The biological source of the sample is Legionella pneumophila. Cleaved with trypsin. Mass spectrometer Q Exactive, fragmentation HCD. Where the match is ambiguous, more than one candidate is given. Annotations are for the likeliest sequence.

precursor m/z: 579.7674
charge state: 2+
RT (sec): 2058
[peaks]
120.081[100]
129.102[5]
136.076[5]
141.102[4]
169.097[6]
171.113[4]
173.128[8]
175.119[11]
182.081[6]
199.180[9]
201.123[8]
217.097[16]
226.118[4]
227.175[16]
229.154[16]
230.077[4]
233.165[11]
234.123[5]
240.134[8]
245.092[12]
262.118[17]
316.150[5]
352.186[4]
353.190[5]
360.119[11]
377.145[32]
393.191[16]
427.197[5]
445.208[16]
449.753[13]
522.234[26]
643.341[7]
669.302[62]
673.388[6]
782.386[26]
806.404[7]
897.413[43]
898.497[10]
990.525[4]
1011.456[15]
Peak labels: 120.081 is immonium F, 175.119 is y1, 230.077 is int. ND, 234.123 is a2, 245.092 is b2-NH3, 262.118 is b2, 360.119 is b3-NH3, 377.145 is b3, 393.191 is y3, 522.234 is y4, 669.302 is y5, 782.386 is y6, 897.413 is y7, 1011.456 is y8
Candidate: FNDLFESMR - confident
Elemental formula: C51H75N13O16S
Monoisotopic mass: 1157.5175 Da
Precursor mass error: +2.3 ppm
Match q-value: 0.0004
Observed mass: 1157.520 Da
Order not shown by the fragments: S7-M8